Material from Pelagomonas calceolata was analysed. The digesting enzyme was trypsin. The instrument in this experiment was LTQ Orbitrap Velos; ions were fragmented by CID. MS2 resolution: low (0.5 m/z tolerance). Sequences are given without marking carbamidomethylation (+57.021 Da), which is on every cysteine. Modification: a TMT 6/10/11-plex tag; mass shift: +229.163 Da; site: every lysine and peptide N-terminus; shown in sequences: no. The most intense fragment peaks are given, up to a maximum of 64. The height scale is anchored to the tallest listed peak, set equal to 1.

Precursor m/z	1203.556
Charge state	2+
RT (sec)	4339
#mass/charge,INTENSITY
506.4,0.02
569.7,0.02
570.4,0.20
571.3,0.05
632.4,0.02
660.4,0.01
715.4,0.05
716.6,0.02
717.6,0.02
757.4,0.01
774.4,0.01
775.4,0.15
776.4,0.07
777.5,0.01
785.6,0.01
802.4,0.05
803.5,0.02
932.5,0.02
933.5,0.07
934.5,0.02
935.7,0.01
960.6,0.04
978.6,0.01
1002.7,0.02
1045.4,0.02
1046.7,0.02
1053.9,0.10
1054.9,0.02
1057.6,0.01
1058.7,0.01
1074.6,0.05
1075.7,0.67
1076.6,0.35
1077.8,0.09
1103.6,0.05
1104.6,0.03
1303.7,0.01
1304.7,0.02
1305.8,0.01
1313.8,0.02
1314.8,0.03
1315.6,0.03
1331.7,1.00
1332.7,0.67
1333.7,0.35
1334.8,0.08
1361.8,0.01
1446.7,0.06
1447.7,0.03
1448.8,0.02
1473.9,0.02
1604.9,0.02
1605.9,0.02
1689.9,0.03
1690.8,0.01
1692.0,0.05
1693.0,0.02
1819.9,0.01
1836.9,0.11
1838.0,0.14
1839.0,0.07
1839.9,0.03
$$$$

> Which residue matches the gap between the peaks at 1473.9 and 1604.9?
The match is methionine (M): gap 131.0, residue mass 131.0.

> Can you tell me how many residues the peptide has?
20 residues.

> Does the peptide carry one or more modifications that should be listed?
Negative.

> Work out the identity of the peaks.
1331.7 = y12+; 1075.7 = b8+; 1332.7 = y12+ 13C; 1076.6 = b8+ 13C; 570.4 = b4+; 1838.0 = y16+ 13C; 1836.9 = y16+; 1053.9 = y19++; 933.5 = y8+; 1446.7 = y13+; 1103.6 = y10+; 715.4 = y6+; 571.3 = b4+ 13C; 802.4 = y7+; 1692.0 = b14+; 960.6 = b7+; 1314.8 = y12-NH3+; 1689.9 = y15+; 1315.6 = y12-NH3+ 13C; 1447.7 = y13+ 13C; 1104.6 = y10+ 13C; 1313.8 = y12-H2O+; 1046.7 = y9+; 803.5 = y7+ 13C; 934.5 = y8+ 13C; 1473.9 = b12+; 932.5 = a7+; 1604.9 = b13+; 1693.0 = b14+ 13C; 1605.9 = b13+ 13C; 1303.7 = b10+; 1057.6 = b8-H2O+; 1690.8 = y15+ 13C; 1058.7 = b8-H2O+ 13C

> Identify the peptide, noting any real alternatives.
APGDFGWDPMGLMSPANEER, near certain, 99%

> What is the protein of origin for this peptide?
Uncharacterized protein (PECAL_5P19280, A0A8J2X663), residues 215 to 234.

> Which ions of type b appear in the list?
b4, b7, b8, b10, b12, b13 and b14.

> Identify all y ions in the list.
y6, y7, y8, y9, y10, y12, y13, y15, y16 and y19.